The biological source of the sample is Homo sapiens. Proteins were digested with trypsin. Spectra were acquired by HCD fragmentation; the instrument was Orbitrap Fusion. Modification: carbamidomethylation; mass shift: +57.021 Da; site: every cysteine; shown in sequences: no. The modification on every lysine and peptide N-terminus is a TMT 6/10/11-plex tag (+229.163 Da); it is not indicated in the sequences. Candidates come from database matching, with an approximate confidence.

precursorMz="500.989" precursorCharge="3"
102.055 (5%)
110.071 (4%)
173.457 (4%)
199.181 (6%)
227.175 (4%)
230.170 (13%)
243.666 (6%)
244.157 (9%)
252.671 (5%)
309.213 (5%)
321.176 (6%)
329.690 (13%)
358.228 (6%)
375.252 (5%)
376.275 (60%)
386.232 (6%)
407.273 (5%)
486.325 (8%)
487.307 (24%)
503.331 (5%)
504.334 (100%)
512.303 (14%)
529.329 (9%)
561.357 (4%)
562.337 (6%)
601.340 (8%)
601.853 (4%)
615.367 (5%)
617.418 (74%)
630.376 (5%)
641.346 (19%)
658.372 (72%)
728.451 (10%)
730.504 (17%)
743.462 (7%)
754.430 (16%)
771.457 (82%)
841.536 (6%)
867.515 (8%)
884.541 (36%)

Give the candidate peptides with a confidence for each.
ELDALLIQK
Assignment confidence: 0.90

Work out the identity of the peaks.
Imm-E (102.055) | int. LL-CO (199.181) | int. LL (227.175) | tag ion (230.170) | y2-NH3++ (244.157) | y2++ (252.671) | y3++ (309.213) | y1 (376.275) | y2-H2O (486.325) | y2-NH3 (487.307) | y2 (504.334) | y3 (617.418) | y4 (730.504)

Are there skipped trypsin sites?
Zero.

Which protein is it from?
Protein PRR14L (PRR14L, Q5THK1), residues 2123 to 2131.